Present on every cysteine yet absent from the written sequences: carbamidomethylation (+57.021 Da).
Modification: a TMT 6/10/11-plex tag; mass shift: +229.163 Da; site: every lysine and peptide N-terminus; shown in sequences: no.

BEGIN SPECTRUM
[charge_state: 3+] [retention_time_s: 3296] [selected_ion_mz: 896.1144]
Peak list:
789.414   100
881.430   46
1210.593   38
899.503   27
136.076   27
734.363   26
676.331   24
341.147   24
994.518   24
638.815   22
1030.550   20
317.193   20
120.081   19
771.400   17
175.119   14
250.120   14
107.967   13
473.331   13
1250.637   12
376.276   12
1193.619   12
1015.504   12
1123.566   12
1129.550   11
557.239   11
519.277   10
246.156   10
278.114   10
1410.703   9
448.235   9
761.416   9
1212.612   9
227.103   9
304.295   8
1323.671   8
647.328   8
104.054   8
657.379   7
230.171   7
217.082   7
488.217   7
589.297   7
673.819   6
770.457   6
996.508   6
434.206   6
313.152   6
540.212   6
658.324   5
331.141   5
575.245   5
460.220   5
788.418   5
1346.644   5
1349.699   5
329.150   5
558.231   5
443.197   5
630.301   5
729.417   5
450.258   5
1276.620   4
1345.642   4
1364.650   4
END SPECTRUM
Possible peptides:
1. ACGASLPENFSISEIFSQAMAAR: 99%
Formula: C113[13C]4H185N30[15N]O37S2
Source protein: Bifunctional epoxide hydrolase 2 (Ephx2, P80299)
Neutral mass: 2685.321 Da
Interpreted peaks: 104.054 -> immonium M; 120.081 -> immonium F; 175.119 -> y(1); 217.082 -> internal-SE; 227.103 -> internal-PE; 230.171 -> cleaved tag; 246.156 -> y(2); 317.193 -> y(3); 341.147 -> internal-PEN; 434.206 -> internal-FSQA; 448.235 -> y(4); 488.217 -> internal-PENF; 519.277 -> y(5); 575.245 -> internal-PENFS; 589.297 -> b(4); 630.301 -> y(6)-NH3; 647.328 -> y(6); 658.324 -> b(5)-H2O; 676.331 -> b(5); 734.363 -> y(7); 761.416 -> a(6); 771.400 -> b(6)-H2O; 789.414 -> b(6); 881.430 -> y(8); 994.518 -> y(9); 1015.504 -> b(8); 1123.566 -> y(10); 1129.550 -> b(9); 1210.593 -> y(11); 1276.620 -> b(10); 1323.671 -> y(12); 1345.642 -> b(11)-H2O; 1346.644 -> b(11)-NH3; 1410.703 -> y(13)

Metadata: Source species: Rattus norvegicus. Experimental condition: material: adenohypophysis; multiplexed conditions: negative control and GnRH (gonadorelin) treated. Cleavage enzyme: trypsin. Instrument used: Q Exactive HF. Fragmentation used: HCD.